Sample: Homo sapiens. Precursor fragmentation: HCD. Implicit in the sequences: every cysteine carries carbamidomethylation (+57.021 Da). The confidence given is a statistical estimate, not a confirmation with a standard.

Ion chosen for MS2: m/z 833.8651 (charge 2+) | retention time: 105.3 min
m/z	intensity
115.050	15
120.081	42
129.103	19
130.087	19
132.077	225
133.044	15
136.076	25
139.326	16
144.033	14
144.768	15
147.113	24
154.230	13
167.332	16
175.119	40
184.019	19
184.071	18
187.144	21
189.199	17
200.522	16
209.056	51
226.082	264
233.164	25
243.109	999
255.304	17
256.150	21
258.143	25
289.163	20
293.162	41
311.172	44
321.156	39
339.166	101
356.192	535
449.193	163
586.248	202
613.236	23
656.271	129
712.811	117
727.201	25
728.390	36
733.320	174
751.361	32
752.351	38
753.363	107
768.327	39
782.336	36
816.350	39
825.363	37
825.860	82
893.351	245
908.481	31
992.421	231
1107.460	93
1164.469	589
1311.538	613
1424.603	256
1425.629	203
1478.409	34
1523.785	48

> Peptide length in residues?
13 residues long.

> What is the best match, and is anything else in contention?
NQLFGDVCFHCNR
Confidence: 99%

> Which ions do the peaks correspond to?
imm(F)	120.081
imm(C(cam))	133.044
y1	175.119
b2-NH3	226.082
b2	243.109
y2	289.163
b3-NH3	339.166
b3	356.192
y3	449.193
y4	586.248
y10²⁺	656.271
y11²⁺	712.811
y5	733.320
y12-NH3²⁺	768.327
y6	893.351
y7	992.421
y9	1164.469
y10	1311.538